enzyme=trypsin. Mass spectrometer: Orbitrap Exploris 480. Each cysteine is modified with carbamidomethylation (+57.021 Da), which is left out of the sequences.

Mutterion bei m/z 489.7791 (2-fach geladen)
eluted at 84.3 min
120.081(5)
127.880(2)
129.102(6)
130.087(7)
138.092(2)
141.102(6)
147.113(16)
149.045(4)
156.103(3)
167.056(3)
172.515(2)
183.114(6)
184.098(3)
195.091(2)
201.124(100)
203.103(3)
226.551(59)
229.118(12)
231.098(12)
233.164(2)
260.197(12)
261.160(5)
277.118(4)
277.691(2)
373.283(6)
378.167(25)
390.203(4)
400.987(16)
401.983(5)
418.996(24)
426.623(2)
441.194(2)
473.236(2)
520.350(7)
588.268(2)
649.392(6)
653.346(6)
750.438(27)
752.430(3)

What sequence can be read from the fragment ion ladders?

At charge 2+, a precursor m/z of 489.7791 gives a neutral mass of 977.544 Da.

y series, read from the C-terminus, starting from water plus a proton (19.018):
y1 147.113: +128.095 = K
y2 260.197: +113.084 = L/I
y3 373.283: +113.086 = L/I
y4 520.350: +147.067 = F
y5 649.392: +129.042 = E
y6 750.438: +101.046 = T
Between the last y ion and the whole peptide (MH+): 228.11 = perhaps D + L/I, or E + V, or M + P (order unknown)

So far the sequence reads [gap 228.11]TEFLLK, with masses in place of the unread parts. Leu and Ile weigh the same, so both are written L.

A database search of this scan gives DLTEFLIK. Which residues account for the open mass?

228.11 Da is DL, whose residues add up to 228.111.
The whole peptide comes to 977.543 Da, against 977.544 measured.

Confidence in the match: 99%
Peak annotations: [(147.113, "y1"), (260.197, "y2"), (373.283, "y3"), (520.350, "y4"), (649.392, "y5"), (750.438, "y6"), (229.118, "b2"), (129.102, "y1-H2O"), (130.087, "y1-NH3"), (441.194, "b4-H2O"), (588.268, "b5-H2O"), (201.124, "a2"), (203.103, "int. TE-CO"), (231.098, "int. TE"), (233.164, "int. FL-CO"), (261.160, "int. FL"), (277.118, "int. EF"), (378.167, "int. TEF"), (390.203, "int. EFL"), (120.081, "immonium F")]